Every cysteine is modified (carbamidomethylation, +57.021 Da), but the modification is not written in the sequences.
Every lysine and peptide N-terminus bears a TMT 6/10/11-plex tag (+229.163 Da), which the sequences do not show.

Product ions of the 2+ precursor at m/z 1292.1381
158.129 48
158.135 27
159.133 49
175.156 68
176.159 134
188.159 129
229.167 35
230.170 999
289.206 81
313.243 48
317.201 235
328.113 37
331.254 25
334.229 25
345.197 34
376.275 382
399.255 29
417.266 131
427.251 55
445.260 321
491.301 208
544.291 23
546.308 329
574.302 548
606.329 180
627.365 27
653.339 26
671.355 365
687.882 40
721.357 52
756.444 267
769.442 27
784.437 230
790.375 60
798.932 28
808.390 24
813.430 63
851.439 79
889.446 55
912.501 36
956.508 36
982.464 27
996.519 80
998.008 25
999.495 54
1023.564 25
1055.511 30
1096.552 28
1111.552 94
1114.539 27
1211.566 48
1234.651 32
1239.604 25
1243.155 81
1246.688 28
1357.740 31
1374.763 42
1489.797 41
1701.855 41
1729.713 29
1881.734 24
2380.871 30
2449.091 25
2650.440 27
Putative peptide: SQEPIPDDQKVS(ph)DDDK (very high, 99%)
Modifications: phosphorylation on S12 | Share of listed intensity explained: 82%
Interpreted peaks:
230.170,cleaved tag
289.206,a1
317.201,b1
328.113,internal PDD
376.275,y1
417.266,a2
427.251,b2-H2O
445.260,b2
491.301,y2
546.308,a3
574.302,b3
606.329,y3
653.339,b4-H2O
671.355,b4
687.882,y8-H3PO4++
721.357,y4
756.444,a5
784.437,b5
790.375,y5-H3PO4
798.932,b10++
813.430,internal PDDQK
851.439,y11-H3PO4++
889.446,y6-H3PO4
912.501,internal PDDQKV
956.508,y13-H3PO4++
996.519,b7
998.008,b14-H3PO4++
1055.511,b15-H3PO4++
1111.552,b8
1239.604,b9
1243.155,parent-H3PO4++
1374.763,y8-H3PO4
1489.797,y9-H3PO4
1701.855,y11-H3PO4

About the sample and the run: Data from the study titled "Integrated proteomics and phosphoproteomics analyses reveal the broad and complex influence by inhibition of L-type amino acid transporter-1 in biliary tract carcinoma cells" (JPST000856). The biological material was derived from Homo sapiens. The sample: strain: KKU-100; material: biliary tract cancer cells; extract: IMAC phosphopeptide enrichment. Cleaved with trypsin. Instrument = Q Exactive.